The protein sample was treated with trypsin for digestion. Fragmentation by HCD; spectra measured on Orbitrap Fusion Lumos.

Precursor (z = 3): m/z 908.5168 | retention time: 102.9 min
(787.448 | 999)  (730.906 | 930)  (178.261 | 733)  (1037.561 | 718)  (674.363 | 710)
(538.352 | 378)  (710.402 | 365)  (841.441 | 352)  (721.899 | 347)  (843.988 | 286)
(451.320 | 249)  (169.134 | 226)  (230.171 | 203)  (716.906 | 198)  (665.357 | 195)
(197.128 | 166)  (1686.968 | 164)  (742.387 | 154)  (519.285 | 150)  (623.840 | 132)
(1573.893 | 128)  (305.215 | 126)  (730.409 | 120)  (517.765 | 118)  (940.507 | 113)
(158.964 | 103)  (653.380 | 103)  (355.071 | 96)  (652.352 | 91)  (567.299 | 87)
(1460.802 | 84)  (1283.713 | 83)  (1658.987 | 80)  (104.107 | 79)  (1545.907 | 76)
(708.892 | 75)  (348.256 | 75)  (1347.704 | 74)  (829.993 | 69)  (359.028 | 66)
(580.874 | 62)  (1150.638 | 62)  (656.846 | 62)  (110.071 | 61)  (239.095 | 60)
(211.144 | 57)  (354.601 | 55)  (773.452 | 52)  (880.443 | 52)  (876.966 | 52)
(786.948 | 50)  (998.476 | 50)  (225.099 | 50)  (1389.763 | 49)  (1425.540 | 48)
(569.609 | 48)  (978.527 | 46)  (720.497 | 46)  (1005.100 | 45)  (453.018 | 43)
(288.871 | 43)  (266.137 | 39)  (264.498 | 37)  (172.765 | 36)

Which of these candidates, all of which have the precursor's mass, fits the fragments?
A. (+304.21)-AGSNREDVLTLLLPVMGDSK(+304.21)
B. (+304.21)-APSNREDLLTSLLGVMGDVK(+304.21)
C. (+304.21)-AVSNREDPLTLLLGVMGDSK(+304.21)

A - (+304.21)-AGSNREDVLTLLLPVMGDSK(+304.21).

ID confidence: almost certain
Peak labels:
| m/z | ion |
|---|---|
| 169.134 | internal PV-CO |
| 197.128 | internal PV |
| 211.144 | internal LP |
| 305.215 | tag ion |
| 348.256 | a1 |
| 451.320 | y1 |
| 517.765 | b7^2+ |
| 519.285 | y7^2+ |
| 538.352 | y2 |
| 567.299 | b8^2+ |
| 623.840 | b9^2+ |
| 653.380 | y3 |
| 665.357 | b10-H2O^2+ |
| 674.363 | b10^2+ |
| 710.402 | y4 |
| 721.899 | b11-H2O^2+ |
| 730.906 | b11^2+ |
| 787.448 | b12^2+ |
| 841.441 | y5 |
| 843.988 | b13^2+ |
| 940.507 | y6 |
| 1037.561 | y7 |
| 1150.638 | y8 |
| 1460.802 | b11 |
| 1573.893 | b12 |
| 1658.987 | a13 |
| 1686.968 | b13 |